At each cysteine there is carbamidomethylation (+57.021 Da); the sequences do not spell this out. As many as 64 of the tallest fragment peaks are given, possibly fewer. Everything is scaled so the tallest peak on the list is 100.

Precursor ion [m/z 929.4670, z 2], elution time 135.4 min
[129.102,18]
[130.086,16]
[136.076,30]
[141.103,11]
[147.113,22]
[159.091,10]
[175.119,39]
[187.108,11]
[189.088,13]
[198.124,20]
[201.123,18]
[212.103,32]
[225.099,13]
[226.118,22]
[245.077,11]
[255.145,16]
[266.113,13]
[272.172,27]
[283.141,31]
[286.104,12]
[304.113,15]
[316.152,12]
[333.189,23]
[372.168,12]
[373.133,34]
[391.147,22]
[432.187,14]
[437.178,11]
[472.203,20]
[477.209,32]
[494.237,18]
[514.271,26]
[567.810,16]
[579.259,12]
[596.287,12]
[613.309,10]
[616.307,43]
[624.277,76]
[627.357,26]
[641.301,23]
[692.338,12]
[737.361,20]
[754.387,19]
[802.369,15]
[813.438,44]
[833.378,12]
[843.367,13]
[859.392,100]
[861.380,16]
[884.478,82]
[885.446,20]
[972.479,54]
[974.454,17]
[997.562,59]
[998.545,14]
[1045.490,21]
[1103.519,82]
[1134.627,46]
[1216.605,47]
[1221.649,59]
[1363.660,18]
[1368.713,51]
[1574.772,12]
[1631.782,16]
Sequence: STDSVFSHLAWINQPR, probability 0.99
Modifications: none | Precursor error: +1.3 ppm | Explained intensity: 46% | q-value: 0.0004 | Source protein: Peroxiredoxin prdx-2 (prdx-2, A0A0K3AUJ9) | Protein positions: 80-95 | Taxon: Caenorhabditis elegans | Termini: one end was not made by the enzyme | Residues whose order the peaks leave open: S1-T2, N13-Q14
Identified fragments:
* 884.48 = y7
* 997.56 = y8
* 1221.65 = y10
* 1368.71 = y11
* 1134.63 = y9
* 813.44 = y6
* 175.12 = y1
* 373.13 = b4-H2O
* 272.17 = y2
* 627.36 = y5
* 514.27 = y4
* 391.15 = b4
* 226.12 = internal QP
* 1045.49 = b10
* 198.12 = internal QP-CO
* 472.20 = b5-H2O
* 974.45 = b9
* 567.81 = y9++
* 255.15 = y2-NH3
* 861.38 = b8
* 304.11 = b3
* 189.09 = b2
* 843.37 = b8-H2O
* 225.10 = internal SH
* 286.10 = b3-H2O
* 372.17 = internal FSH
* 833.38 = a8
* 187.11 = internal SV
* 159.09 = Imm-W

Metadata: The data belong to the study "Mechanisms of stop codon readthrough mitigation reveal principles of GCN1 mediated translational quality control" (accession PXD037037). Organisms in this study: Caenorhabditis elegans and Homo sapiens. The digesting enzyme was trypsin. Fragment spectra were generated by HCD and measured on Q Exactive HF.